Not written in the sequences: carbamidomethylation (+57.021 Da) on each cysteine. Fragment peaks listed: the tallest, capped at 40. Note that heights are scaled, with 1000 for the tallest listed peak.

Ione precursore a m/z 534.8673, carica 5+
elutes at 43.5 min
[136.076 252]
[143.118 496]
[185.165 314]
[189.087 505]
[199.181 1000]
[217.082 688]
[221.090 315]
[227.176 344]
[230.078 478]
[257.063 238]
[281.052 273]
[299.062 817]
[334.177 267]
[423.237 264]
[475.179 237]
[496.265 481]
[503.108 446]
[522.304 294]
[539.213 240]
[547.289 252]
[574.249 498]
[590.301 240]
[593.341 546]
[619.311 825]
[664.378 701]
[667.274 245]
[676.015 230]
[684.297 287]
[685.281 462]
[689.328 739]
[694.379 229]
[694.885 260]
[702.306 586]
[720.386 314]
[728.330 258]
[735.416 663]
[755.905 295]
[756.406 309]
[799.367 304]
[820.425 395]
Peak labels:
ion	m/z
y4	496.265
y12++	720.386
y13++ +A	755.905
y14++ +E	820.425
y14+++	547.289
y15+++ +E	590.301
y16+++ +S	619.311
y18+++ +GL	676.015
b2 +N[Deamidated]N	230.078
b5 +STG	475.179
b6 +V	574.249
b8 +AG	702.306
b8-H2O	684.297
b8-NH3	685.281
y13++ M+1	756.406
Plausible peptides:
* N[Deamidated]NSTGVAGLSEEASAELRHHLHSPR (prob. 65%)
* NN[Deamidated]STGVAGLSEEASAELRHHLHSPR (prob. 20%)
Localization is not certain.
Protein: Sarcoplasmic reticulum histidine-rich calcium-binding protein (HRC, P23327); Protein positions: 41-65; Organism: Homo sapiens

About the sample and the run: The sample was taken from Homo sapiens. Proteins were cut into peptides with trypsin. Fragmentation | HCD.